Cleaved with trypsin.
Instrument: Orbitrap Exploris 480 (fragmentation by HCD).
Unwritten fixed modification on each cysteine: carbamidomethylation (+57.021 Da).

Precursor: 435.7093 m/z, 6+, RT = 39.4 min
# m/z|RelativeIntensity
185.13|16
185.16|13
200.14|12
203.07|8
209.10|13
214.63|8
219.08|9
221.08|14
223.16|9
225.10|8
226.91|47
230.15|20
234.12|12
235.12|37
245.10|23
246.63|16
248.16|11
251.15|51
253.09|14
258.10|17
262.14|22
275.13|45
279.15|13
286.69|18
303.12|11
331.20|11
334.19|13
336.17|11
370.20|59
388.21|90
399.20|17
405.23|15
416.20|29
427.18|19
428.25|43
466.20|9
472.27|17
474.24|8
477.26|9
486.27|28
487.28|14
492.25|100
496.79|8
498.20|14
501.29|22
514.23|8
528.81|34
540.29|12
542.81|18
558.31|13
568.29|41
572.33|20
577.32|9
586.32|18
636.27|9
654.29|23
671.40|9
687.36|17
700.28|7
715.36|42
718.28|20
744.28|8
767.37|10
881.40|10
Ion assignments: y2 at 262.14, y3 at 399.20, y4 at 514.23, y6 at 718.28, b2 at 251.15, b3 at 388.21, b4 at 501.29, b6 at 671.40, y6-CH4SO at 654.29, y6-H2O at 700.28, y7-CH4SO at 767.37, b3-H2O at 370.20, a2 at 223.16, int. HHLV at 487.28
Suggested sequence: IHHLVAIAMAHEM[Oxidation]GHNLGM[Oxidation]DHDK [0.45]; or IHHLVAIAM[Oxidation]AHEMGHNLGM[Oxidation]DHDK [0.45]
Too few site-determining ions to place the modification firmly.
Neutral mass: 2608.212 Da